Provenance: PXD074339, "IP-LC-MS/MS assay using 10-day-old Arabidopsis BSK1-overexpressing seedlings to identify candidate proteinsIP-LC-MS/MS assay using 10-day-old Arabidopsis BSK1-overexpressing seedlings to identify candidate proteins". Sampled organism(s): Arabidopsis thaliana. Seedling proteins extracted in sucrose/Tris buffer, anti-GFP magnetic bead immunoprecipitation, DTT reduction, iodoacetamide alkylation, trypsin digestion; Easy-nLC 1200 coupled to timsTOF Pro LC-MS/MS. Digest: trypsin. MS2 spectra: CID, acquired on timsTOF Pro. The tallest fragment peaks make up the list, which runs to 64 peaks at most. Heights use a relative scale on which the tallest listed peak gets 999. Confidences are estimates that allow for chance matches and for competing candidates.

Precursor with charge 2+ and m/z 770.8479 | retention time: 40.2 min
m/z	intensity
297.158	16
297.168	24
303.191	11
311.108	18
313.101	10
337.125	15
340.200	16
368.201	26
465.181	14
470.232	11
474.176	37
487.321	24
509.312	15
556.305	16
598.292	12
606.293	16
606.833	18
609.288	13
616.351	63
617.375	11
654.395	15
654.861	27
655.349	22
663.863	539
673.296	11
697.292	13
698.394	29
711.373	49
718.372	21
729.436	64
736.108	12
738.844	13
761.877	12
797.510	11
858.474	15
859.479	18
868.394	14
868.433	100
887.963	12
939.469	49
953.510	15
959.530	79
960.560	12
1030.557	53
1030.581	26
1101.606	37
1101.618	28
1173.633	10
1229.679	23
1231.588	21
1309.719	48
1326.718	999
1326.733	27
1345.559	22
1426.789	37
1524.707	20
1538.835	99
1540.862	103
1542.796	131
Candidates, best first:
#1 M(ox)YYQAPSEFGFGK (very likely, 90%)
PTMs: oxidation on M1
Elemental formula: C72H97N15O21S
Calculated mass: 1539.6704 Da
Mass error: +7.0 ppm
Intensity explained: 7%
Annotated peaks:
| m/z | ion |
|---|---|
| 868.433 | y8 |
| 939.469 | y9 |
| 470.232 | y9^2+ |
| 311.108 | b2 |
| 474.176 | b3 |